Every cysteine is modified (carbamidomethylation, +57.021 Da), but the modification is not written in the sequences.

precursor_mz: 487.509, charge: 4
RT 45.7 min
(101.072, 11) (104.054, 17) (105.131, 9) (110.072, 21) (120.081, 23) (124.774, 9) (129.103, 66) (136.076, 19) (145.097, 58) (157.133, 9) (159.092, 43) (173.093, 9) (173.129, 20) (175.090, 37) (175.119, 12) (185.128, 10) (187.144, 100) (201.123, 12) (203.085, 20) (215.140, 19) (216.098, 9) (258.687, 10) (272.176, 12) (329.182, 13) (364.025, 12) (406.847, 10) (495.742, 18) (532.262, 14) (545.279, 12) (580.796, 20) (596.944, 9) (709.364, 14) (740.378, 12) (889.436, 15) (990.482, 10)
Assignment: TLMALGSLAVTKNDGHYR (good)
Modifications: none
Calculated monoisotopic mass: 1946.0044 Da
Intensity explained: 58%
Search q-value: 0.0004
From protein: Transgelin (TAGLN, Q01995)
Protein positions: 129-146
Precursor neutral mass: 1946.007 Da
Order not shown by the fragments: T1-L2, M3-L5, G6-L8, K12-D14, G15-Y17
Explained peaks:
imm. M 104.054
imm. H 110.072
imm. Y 136.076
int(AL-CO) 157.133
int(SL-CO) 173.129
int(MA-CO) 175.090
y1 175.119
int(AL) 185.128
a2 187.144
int(SL) 201.123
int(MA) 203.085
b2 215.140
int(ALGS) 329.182
y8^2+ 495.742
y4 532.262
y9^2+ 545.279
y10^2+ 580.796
y13^2+ 709.364
y7 889.436
y8 990.482

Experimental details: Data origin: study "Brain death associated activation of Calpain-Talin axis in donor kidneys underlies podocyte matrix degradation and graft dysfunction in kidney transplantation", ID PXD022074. The sample was obtained from Homo sapiens. Sample details: run type: fraction series; material: kidney cortex biopsy, pooled; fraction: gel slice 20. Proteins were cut into peptides with trypsin. Acquired on Q Exactive HF.